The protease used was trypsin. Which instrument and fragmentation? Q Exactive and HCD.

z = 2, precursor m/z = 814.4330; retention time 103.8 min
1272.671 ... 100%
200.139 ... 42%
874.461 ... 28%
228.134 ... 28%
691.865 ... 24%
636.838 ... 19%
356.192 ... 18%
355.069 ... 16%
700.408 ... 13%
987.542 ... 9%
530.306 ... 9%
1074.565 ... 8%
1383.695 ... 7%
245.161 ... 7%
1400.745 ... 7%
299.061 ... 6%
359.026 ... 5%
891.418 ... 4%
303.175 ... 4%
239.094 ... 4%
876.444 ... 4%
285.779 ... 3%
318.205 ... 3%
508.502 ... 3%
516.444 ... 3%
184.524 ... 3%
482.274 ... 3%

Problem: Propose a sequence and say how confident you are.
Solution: NIQPTSIC(+71.04)GLGAVAGR
Estimated confidence: highly likely
Lower-ranked matches: none in contention

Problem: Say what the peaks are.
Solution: a2+ 200.139, b2+ 228.134, y3+ 303.175, b3+ 356.192, y6+ 530.306, y13++ 636.838, y14-H2O++ 691.865, y8+ 700.408, y9+ 874.461, y10+ 987.542, y11+ 1074.565, y13+ 1272.671, y14-NH3+ 1383.695, y14+ 1400.745

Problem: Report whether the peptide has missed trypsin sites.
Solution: No.

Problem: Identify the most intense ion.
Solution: m/z 1272.671, ion y13+, the last 13 residues (PTSICGLGAVAGR), charge 1+.

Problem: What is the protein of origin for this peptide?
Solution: NADH-quinone oxidoreductase subunit F (nuoF, O66841), residues 386 to 401.

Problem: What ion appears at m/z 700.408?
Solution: Ion: y8+. m/z: 700.408. Corresponds to the last 8 residues (GLGAVAGR), charge 1+.